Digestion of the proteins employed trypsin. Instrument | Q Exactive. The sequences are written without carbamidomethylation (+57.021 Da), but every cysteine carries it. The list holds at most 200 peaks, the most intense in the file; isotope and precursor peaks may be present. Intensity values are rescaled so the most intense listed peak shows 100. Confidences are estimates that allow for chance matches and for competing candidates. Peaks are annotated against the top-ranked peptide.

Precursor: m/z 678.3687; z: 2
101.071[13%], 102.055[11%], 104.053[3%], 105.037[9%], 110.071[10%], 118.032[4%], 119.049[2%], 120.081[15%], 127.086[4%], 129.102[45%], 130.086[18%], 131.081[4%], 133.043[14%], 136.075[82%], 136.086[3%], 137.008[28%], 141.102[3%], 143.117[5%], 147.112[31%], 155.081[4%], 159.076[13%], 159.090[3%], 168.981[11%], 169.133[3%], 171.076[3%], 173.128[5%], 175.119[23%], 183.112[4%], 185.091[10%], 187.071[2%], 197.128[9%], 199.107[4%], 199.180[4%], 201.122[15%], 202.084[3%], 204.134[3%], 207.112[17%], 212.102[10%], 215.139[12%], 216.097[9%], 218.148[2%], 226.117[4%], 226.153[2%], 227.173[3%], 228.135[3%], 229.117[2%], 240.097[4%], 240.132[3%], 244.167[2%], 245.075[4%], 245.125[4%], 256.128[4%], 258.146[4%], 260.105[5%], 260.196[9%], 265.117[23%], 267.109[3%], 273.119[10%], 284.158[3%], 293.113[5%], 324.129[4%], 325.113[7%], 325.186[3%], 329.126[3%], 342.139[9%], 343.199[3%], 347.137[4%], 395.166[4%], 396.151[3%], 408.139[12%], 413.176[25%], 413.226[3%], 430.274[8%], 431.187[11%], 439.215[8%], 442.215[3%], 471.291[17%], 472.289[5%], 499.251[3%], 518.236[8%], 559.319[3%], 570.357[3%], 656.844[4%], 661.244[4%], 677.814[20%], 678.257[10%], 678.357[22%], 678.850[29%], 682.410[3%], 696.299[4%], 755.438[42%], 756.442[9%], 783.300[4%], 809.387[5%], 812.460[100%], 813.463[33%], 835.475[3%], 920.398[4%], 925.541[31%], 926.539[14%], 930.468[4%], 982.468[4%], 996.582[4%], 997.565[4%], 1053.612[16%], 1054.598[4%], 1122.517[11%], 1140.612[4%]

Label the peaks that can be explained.
175.119  y1 +R
430.274  y4 +AAI
559.319  y5 +E
755.438  y7 +PV
812.460  y8 +G
925.541  y9 +I
996.582  y10 +A
1053.612  y11 +G
159.076  b2 +SA
216.097  b3 +G
431.187  b6 +SGA
342.139  b5-H2O
413.176  b6-H2O
131.081  a2
273.119  AGSG internal
102.055  imm. E
756.442  y7 isotope
813.463  y8 isotope
926.539  y9 isotope

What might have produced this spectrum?
SAGSGAIGPVEAAIR
Assignment confidence: very strong, 99%
Not ruled out: none